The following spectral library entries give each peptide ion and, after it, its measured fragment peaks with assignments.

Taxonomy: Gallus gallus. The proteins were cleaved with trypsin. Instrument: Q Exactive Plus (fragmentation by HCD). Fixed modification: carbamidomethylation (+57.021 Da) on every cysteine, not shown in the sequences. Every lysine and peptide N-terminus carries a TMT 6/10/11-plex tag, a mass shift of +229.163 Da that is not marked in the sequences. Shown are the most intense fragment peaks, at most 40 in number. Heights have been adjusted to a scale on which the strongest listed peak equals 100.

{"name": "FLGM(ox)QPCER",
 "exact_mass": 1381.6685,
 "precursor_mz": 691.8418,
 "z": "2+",
 "mz": [112.087, 175.119, 188.160, 230.170, 258.091, 304.164, 349.243, 377.239, 387.132, 447.165, 462.327, 490.321, 544.217, 547.345, 559.228, 561.243, 565.810, 601.330, 610.812, 614.339, 617.315, 624.798, 630.381, 647.404, 659.353, 659.841, 672.276, 682.842, 684.330, 694.371, 730.443, 758.440, 822.438, 829.357, 942.447, 1089.502, 1144.540, 1160.547, 1161.548, 1227.535],
 "intensity": [1, 10, 1, 12, 2, 2, 9, 9, 2, 1, 2, 5, 4, 3, 3, 5, 3, 4, 2, 3, 8, 1, 4, 3, 4, 100, 2, 2, 3, 1, 3, 9, 2, 6, 7, 3, 2, 7, 13, 2],
 "assignment": ["imm(R-NH3)", "y1", "", "whole tag", "", "y2", "a1", "b1", "int(PCE)", "y3-NH3", "a2", "b2", "y4-NH3", "b3", "", "y4", "", "", "", "", "", "", "b4-CH4SO", "", "", "prec-CH4SO^2+", "y5-NH3", "prec-H2O^2+", "", "b4", "", "b5-CH4SO", "b5", "y7-CH4SO", "y8-CH4SO", "", "", "", "", ""]}
Estimated probability: 99%

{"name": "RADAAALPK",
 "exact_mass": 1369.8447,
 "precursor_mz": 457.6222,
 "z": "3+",
 "mz": [110.071, 230.170, 237.167, 238.163, 248.180, 250.679, 286.171, 286.671, 316.202, 318.212, 322.189, 343.710, 357.213, 357.707, 376.275, 379.229, 392.728, 393.226, 425.241, 435.770, 449.768, 472.324, 473.327, 555.306, 572.331, 586.410, 606.868, 607.366, 626.344, 643.373, 657.448, 686.412, 697.383, 714.408, 757.449, 768.421, 785.445, 799.526, 870.535, 898.522],
 "intensity": [5, 18, 30, 3, 2, 11, 4, 59, 6, 2, 9, 11, 3, 24, 30, 22, 4, 44, 11, 12, 14, 6, 100, 4, 5, 4, 3, 8, 5, 3, 3, 2, 8, 12, 15, 8, 29, 4, 10, 8],
 "assignment": ["", "whole tag", "y2^2+", "", "", "", "", "b3^2+", "", "", "b4^2+", "", "", "b5^2+", "y1", "", "", "b6^2+", "", "", "b7^2+", "", "y2", "b3-NH3", "b3", "y3", "", "", "b4-NH3", "b4", "y4", "a5", "b5-NH3", "b5", "a6", "b6-NH3", "b6", "y6", "a7", "b7"]}
Estimated probability: 99%

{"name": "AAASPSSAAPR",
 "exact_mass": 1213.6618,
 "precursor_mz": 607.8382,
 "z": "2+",
 "mz": [112.087, 140.082, 158.093, 175.119, 188.160, 225.043, 230.148, 230.170, 239.096, 255.145, 272.172, 273.213, 299.061, 301.208, 326.181, 359.207, 372.245, 383.207, 392.214, 427.734, 443.281, 530.312, 563.294, 592.832, 598.832, 685.364, 714.402, 772.397, 801.429, 843.439, 872.469, 914.468, 915.484, 943.507, 985.513, 1042.538, 1056.550, 1057.548, 1059.553, 1060.542],
 "intensity": [12, 15, 13, 38, 10, 16, 9, 80, 13, 85, 21, 22, 8, 43, 13, 8, 28, 27, 16, 12, 30, 49, 62, 11, 24, 21, 9, 18, 26, 26, 37, 51, 10, 35, 31, 8, 31, 71, 100, 9],
 "assignment": ["imm(R-NH3)", "", "y1-NH3", "y1", "", "", "", "whole tag", "", "y2-NH3", "y2", "a1", "", "b1", "y3-NH3", "", "b2", "", "", "", "b3", "b4", "", "", "prec-H2O^2+", "y7", "b6", "y8", "b7", "y9", "b8", "y10", "", "b9", "", "", "", "", "", ""]}
Estimated probability: 99%

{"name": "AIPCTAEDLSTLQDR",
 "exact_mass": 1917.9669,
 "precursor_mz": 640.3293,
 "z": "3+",
 "mz": [120.081, 145.097, 158.092, 173.092, 175.118, 201.086, 201.123, 230.170, 245.076, 248.180, 250.118, 256.175, 264.688, 290.145, 290.685, 301.206, 332.204, 341.209, 353.725, 376.274, 386.296, 413.286, 414.290, 418.204, 531.289, 544.847, 545.348, 580.365, 608.391, 632.332, 643.379, 671.374, 719.367, 754.407, 772.423, 832.449, 843.458, 947.478, 1076.518, 1087.528],
 "intensity": [5, 5, 5, 8, 25, 6, 6, 15, 5, 8, 9, 5, 5, 5, 5, 22, 22, 8, 8, 7, 12, 5, 100, 10, 14, 5, 27, 24, 6, 15, 7, 15, 39, 10, 8, 20, 6, 16, 14, 14],
 "assignment": ["", "int(TA-CO)", "y1-NH3", "int(TA)", "y1", "int(AE)", "int(LS)", "whole tag", "int(ED)", "", "", "", "", "y2", "", "b1", "", "", "", "", "a2", "", "b2", "y3", "y4", "", "", "", "", "y5", "a4", "b4", "y6", "b5-H2O", "b5", "y7", "b6", "y8", "y9", "b8"]}
Estimated probability: 99%